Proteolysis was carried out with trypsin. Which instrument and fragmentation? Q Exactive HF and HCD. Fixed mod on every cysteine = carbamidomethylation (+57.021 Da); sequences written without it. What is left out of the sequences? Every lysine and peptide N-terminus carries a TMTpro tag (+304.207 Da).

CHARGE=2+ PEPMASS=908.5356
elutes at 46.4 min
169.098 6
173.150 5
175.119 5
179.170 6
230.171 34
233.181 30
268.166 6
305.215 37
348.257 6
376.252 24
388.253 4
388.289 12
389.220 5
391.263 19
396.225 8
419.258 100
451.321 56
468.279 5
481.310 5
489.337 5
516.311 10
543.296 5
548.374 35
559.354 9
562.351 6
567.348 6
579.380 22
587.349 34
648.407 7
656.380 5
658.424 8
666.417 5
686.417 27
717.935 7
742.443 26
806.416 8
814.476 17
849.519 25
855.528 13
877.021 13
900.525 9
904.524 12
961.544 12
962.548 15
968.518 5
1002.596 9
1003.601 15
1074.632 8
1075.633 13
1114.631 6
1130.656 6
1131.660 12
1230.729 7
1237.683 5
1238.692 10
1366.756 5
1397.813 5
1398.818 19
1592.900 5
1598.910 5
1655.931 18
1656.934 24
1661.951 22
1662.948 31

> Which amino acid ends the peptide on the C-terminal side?
It is lysine (K).

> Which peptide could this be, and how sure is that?
NPAVQFLYQK [99%]

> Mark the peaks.
451.321 y1 | 579.380 y2 | 742.443 y3 | 855.528 y4 | 1002.596 y5 | 1130.656 y6 | 1397.813 y9 | 419.258 b1 | 516.311 b2 | 587.349 b3 | 686.417 b4 | 814.476 b5 | 961.544 b6 | 1074.632 b7 | 1237.683 b8 | 562.351 y2-NH3 | 391.263 a1 | 559.354 a3 | 658.424 a4 | 169.098 internal PA | 268.166 internal PAV | 389.220 internal QFL | 396.225 internal PAVQ | 543.296 internal PAVQF | 656.380 internal PAVQFL | 305.215 whole tag

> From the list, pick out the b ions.
b1, b2, b3, b4, b5, b6, b7 and b8.

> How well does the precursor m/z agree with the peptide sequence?
From the calculated m/z, 908.5343, an error of +1.5 ppm follows.